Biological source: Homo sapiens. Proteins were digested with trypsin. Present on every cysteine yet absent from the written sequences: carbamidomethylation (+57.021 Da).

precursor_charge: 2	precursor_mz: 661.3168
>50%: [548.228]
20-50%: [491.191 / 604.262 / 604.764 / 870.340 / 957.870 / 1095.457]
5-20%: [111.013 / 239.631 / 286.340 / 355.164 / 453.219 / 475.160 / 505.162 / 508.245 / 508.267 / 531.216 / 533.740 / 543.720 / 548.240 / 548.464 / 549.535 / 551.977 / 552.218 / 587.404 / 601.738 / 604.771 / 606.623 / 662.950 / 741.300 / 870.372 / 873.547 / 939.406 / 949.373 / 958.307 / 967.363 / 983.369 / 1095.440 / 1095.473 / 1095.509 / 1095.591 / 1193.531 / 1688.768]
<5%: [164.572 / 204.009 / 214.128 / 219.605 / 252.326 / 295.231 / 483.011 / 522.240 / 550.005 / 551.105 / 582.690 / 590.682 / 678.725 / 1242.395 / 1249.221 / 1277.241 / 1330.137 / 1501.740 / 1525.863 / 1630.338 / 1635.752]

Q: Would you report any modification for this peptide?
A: The answer is yes: phosphorylation on Y8.

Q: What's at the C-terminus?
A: Lysine, written K.

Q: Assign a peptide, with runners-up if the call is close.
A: LLPQEHVY(+79.97)DK
Match confidence: 98%

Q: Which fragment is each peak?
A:
355.16	internal PQE
491.19	y7-NH3(2+)
505.16	y3
522.24	b8-NH3(2+)
548.23	y8(2+)
604.77	y9(2+)
741.30	y5
870.34	y6
1095.46	y8

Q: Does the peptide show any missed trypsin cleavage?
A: No missed cleavages.